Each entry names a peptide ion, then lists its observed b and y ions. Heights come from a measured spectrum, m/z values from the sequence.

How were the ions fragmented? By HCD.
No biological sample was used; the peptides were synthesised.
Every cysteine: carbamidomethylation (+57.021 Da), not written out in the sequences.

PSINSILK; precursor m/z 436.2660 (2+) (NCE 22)
147.113,21 "y1"
185.092,26 "b2"
260.197,12 "y2"
298.176,4 "b3"
412.219,6 "b4"
460.313,4 "y4"
499.251,5 "b5"
574.356,23 "y5"
612.335,6 "b6"
687.440,54 "y6"
725.419,7 "b7"
774.472,100 "y7"

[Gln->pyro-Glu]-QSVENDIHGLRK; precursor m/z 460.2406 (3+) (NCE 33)
147.113,2 "y1"
199.071,12 "b2"
237.163,1 "y4++"
298.140,6 "b3"
303.214,5 "y2"
305.693,40 "y5++"
362.235,31 "y6++"
416.298,4 "y3"
419.748,26 "y7++"
427.182,3 "b4"
473.319,59 "y4"
476.770,66 "y8++"
541.291,100 "y9++"
590.825,13 "y10++"
610.378,57 "y5"
723.462,10 "y6"
838.489,6 "y7"
952.532,3 "y8"

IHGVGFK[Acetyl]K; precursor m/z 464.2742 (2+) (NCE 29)
147.113,17 "y1"
251.150,40 "b2"
308.172,7 "b3"
317.218,13 "y2"
407.240,10 "b4"
407.732,100 "y7++"
521.308,14 "y4"
611.330,2 "b6"
620.377,6 "y5"
677.398,74 "y6"
781.436,2 "b7"
814.457,4 "y7"

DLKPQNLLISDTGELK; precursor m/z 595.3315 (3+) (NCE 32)
147.113,8 "y1"
229.118,11 "b2"
260.197,15 "y2"
291.666,1 "b5++"
331.671,2 "y6++"
348.687,20 "b6++"
357.213,1 "b3"
389.239,3 "y3"
405.229,15 "b7++"
431.729,3 "y8++"
446.261,9 "y4"
461.771,2 "b8++"
547.309,34 "y5"
582.325,13 "b5"
662.336,23 "y6"
696.367,77 "b6"
714.391,2 "y13++"
749.368,100 "y7"
778.438,4 "y14++"
809.452,52 "b7"
862.452,93 "y8"
922.536,21 "b8"
975.536,26 "y9"
1035.620,2 "b9"

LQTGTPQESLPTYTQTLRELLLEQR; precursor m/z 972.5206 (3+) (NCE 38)
175.119,58 "y1"
242.150,75 "b2"
303.178,100 "y2"
343.198,11 "b3"
400.219,4 "b4"
432.220,10 "y3"
501.267,4 "b5"
545.304,13 "y4"
635.878,4 "y10++"
658.388,11 "y5"
699.907,4 "y11++"
750.431,6 "y12++"
771.472,20 "y6"
831.962,8 "y13++"
882.486,6 "y14++"
900.515,13 "y7"
931.013,93 "y15++"
987.555,18 "y16++"
1031.071,46 "y17++"
1095.592,35 "y18++"
1159.621,13 "y19++"
1186.129,8 "b21++"
1208.148,86 "y20++"
1258.671,2 "y21++"
1270.748,2 "y10"
1287.182,10 "y22++"
1307.192,2 "b23++"
1337.706,12 "y23++"
1861.018,2 "y15"

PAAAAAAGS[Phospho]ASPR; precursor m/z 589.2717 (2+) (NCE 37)
169.097,89 "b2"
175.119,9 "y1"
240.134,100 "b3"
272.172,21 "y2"
311.171,56 "b4"
359.204,9 "y3"
382.208,27 "b5"
430.241,17 "y4"
453.246,12 "b6"
524.283,2 "b7"
654.261,2 "y6"
725.298,9 "y7"
796.335,10 "y8"
867.372,9 "y9"
938.409,6 "y10"
1009.446,7 "y11"
1080.483,5 "y12"

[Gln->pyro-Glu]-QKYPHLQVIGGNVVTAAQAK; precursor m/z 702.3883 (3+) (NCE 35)
147.113,30 "y1"
218.150,16 "y2"
240.134,18 "b2"
319.158,3 "b5++"
346.208,15 "y3"
375.700,3 "b6++"
403.198,11 "b3"
417.246,33 "y4"
439.730,23 "b7++"
488.283,31 "y5"
489.264,24 "b8++"
545.806,6 "b9++"
589.330,100 "y6"
637.309,14 "b5"
659.849,13 "b12++"
688.399,82 "y7"
709.383,8 "b13++"
750.393,20 "b6"
787.467,10 "y8"
878.452,26 "b7"
901.510,7 "y9"
958.532,7 "y10"
977.520,39 "b8"
1015.553,24 "y11"
1090.604,20 "b9"
1128.637,5 "y12"
1147.626,5 "b10"
1204.647,6 "b11"
1318.690,16 "b12"

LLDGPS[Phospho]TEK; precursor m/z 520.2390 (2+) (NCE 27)
147.113,4 "y1"
227.175,43 "b2"
342.202,10 "b3"
377.203,4 "y3"
407.155,3 "y7++"
463.697,5 "y8++"
641.254,3 "y5"
698.276,31 "y6"
813.303,100 "y7"
926.387,20 "y8"

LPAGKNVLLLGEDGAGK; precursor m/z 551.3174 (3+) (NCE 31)
147.113,8 "y1"
204.134,7 "y2"
211.144,4 "b2"
275.171,3 "y3"
291.174,2 "b6++"
332.193,12 "y4"
339.203,2 "b4"
340.708,9 "b7++"
373.688,4 "y8++"
397.250,5 "b8++"
447.220,12 "y5"
453.792,3 "b9++"
576.262,11 "y6"
581.341,19 "b6"
633.284,100 "y7"
680.409,50 "b7"
746.368,56 "y8"
793.493,39 "b8"
859.452,44 "y9"
906.577,31 "b9"
972.536,7 "y10"

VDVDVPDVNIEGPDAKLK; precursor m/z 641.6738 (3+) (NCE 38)
147.113,8 "y1"
215.103,100 "b2"
260.197,17 "y2"
314.171,17 "b3"
336.208,2 "y6++"
364.719,2 "y7++"
388.292,13 "y3"
429.198,38 "b4"
459.329,29 "y4"
528.266,8 "b5"
574.356,1 "y5"
592.338,2 "y11++"
625.319,1 "b6"
671.409,17 "y6"
698.378,19 "y13++"
728.430,61 "y7"
740.346,4 "b7"
857.473,41 "y8"
970.557,16 "y9"
1084.600,25 "y10"
1183.668,10 "y11"
1298.695,7 "y12"
1395.748,16 "y13"